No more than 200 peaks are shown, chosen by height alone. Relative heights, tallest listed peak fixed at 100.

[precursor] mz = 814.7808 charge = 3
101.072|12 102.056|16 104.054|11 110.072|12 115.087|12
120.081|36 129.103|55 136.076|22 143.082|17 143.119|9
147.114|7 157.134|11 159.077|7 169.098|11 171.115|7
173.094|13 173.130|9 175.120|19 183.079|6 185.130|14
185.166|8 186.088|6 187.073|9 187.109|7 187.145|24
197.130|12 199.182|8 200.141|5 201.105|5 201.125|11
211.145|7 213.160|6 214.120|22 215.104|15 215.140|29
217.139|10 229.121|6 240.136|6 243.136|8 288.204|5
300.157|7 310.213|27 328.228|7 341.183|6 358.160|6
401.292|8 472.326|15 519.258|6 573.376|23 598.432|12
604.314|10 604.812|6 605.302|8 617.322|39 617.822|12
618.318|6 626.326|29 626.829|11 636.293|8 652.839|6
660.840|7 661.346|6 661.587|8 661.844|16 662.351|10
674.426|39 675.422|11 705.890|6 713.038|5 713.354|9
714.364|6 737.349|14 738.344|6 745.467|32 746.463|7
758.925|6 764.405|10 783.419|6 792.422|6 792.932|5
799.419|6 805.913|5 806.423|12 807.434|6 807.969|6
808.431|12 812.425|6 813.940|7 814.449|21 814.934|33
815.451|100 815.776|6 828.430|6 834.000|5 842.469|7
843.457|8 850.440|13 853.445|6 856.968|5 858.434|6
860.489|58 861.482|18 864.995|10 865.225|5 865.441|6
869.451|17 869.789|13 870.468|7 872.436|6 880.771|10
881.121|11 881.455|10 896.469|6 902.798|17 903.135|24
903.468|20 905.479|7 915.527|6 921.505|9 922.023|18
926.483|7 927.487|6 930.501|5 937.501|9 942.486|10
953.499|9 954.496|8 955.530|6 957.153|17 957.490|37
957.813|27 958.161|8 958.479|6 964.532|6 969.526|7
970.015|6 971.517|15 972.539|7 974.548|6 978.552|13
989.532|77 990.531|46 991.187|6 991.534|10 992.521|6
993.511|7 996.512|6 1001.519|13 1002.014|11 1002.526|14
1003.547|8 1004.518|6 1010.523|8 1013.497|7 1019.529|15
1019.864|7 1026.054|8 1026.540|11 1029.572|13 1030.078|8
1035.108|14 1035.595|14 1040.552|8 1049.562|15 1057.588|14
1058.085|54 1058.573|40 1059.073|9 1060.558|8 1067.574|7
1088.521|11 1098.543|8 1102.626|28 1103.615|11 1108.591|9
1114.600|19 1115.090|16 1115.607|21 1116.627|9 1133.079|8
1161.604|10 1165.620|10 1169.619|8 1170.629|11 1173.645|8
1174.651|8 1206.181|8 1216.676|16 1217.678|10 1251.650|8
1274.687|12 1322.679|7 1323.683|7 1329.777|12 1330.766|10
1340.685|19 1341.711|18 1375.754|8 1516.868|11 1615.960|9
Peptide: LTILEM[Oxidation]AAHATTAIEDATTALIR
Conf.: fairly confident
Close rivals: nothing close
Elemental formula: C105H180N28O36S; Calculated mass: 2441.2836 Da; Share of listed intensity explained: 29%; Bonds covered: 18 of 22; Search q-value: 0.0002; Protein: Phosphate-specific transport system accessory protein PhoU (phoU, Q72D45); Protein's organism: Nitratidesulfovibrio vulgaris; Neutral mass: 2441.321 Da
Ions assigned:
| m/z | ion |
|---|---|
| 175.120 | y1 |
| 288.204 | y2 |
| 401.292 | y3 |
| 472.326 | y4 |
| 573.376 | y5 |
| 674.426 | y6 |
| 745.467 | y7 |
| 860.489 | y8 |
| 989.532 | y9 |
| 1102.626 | y10 |
| 1173.645 | y11 |
| 1274.687 | y12 |
| 1375.754 | y13 |
| 792.422 | y15++ |
| 1001.519 | y19++ |
| 1114.600 | y21++ |
| 215.140 | b2 |
| 328.228 | b3 |
| 996.512 | b9 |
| 1067.574 | b10 |
| 1340.685 | b13 |
| 842.469 | y8-H2O |
| 843.457 | y8-NH3 |
| 971.517 | y9-H2O |
| 783.419 | y15-H2O++ |
| 197.130 | b2-H2O |
| 310.213 | b3-H2O |
| 1049.562 | b10-H2O |
| 1251.650 | b12-H2O |
| 626.326 | b12-H2O++ |
| 1322.679 | b13-H2O |
| 661.844 | b13-H2O++ |
| 926.483 | b18-H2O++ |
| 187.145 | a2 |
| 102.056 | Imm-E |
| 104.054 | Imm-M |
| 110.072 | Imm-H |
| 626.829 | b12-H2O++ iso1 |
| 662.351 | b13-H2O++ iso1 |
| 990.531 | y9 iso1 |
| 991.534 | y9 iso2 |
| 1002.014 | y19++ iso1 |
| 1174.651 | y11 iso1 |
| 1323.683 | b13-H2O iso1 |

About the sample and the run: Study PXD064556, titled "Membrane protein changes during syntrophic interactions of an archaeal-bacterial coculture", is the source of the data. Species in the dataset: Nitratidesulfovibrio vulgaris str. Hildenborough and Methanococcus maripaludis S2. Experimental condition: material: whole cells; medium: CCMA medium, anaerobic, 37 °C; time: stationary phase. Cleavage enzyme: trypsin. The mass spectrometer used was Orbitrap Exploris 480, with HCD as the fragmentation method.